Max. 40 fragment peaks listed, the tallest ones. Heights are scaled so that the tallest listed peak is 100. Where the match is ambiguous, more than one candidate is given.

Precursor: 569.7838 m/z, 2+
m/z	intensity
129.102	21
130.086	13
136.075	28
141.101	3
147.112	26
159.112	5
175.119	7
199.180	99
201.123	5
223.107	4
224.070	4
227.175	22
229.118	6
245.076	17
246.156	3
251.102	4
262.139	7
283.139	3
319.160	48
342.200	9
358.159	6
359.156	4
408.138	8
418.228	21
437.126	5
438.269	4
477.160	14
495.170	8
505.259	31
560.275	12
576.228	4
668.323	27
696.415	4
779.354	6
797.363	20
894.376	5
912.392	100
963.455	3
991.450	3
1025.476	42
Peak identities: 129.102 = y_1-H2O; 130.086 = y_1-NH3; 136.075 = imm Y; 147.112 = y_1; 199.180 = a_2; 201.123 = int(LD-CO); 223.107 = int(YS-CO); 227.175 = b_2; 229.118 = int(LD); 245.076 = int(DE); 251.102 = int(YS); 262.139 = y_2; 319.160 = y_3; 342.200 = b_3; 358.159 = int(LDE); 359.156 = int(SVGD); 408.138 = int(DEY); 418.228 = y_4; 495.170 = int(DEYS); 505.259 = y_5; 668.323 = y_6; 779.354 = y_7-H2O; 797.363 = y_7; 894.376 = y_8-H2O; 912.392 = y_8; 1025.476 = y_9
Plausible peptides:
* ILDEYSVGDK [very strong]
Formula: C50H79N11O19; Precursor error: -2.0 ppm; Cleavages seen: 9 of 9; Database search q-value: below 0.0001; Order not fixed by the main ion series: none

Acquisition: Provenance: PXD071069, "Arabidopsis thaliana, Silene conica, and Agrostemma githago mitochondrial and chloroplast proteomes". Sample details: organism: Arabidopsis thaliana; strain: Col-0; material: purified chloroplasts from rosette leaves; time: about 9 weeks after sowing; medium: potting mix, short day (10 h light); extract: PreOmics iST lysis, S-trap tryptic digest. The enzyme used for digestion was trypsin. The instrument was Q Exactive HF, and the fragmentation method was HCD.